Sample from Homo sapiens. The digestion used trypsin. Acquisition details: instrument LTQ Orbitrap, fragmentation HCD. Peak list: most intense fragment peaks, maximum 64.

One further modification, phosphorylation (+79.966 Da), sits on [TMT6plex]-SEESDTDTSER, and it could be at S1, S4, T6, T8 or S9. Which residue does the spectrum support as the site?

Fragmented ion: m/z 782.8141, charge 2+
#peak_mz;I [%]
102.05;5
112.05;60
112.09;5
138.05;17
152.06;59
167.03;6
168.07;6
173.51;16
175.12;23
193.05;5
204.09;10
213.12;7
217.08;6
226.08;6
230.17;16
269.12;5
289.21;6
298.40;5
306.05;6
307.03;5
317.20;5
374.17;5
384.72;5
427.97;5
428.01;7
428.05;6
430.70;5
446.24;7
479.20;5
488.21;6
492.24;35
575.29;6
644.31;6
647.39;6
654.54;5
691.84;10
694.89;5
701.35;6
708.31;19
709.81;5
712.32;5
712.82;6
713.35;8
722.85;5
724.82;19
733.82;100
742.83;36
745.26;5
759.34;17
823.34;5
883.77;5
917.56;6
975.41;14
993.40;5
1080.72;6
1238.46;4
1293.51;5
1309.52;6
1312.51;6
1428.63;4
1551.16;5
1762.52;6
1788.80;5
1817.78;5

Checked against y6 at 708.31 and y7 at 823.34: S4 fits, no fit for T6. S4 fits b1 at 317.20, b2 at 446.24 and b3 at 575.29; the alternative, S1, fails to. Take y4 at 492.24, y6 at 708.31 and y7 at 823.34: this evidence fits S4 and not T8. Modification site S4, peptide [TMT6plex]-SEES[Phospho]DTDTSER.

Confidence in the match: almost certain
Peak assignments: imm E (102.05); imm R-NH3 (112.09); y1 (175.12); whole tag (230.17); a1 (289.21); b1 (317.20); y3-NH3 (374.17); b2 (446.24); y4 (492.24); b3 (575.29); b4-H3PO4 (644.31); y6 (708.31); parent-H3PO4++ (733.82); b5-H3PO4 (759.34); y7 (823.34); b7-H3PO4 (975.41)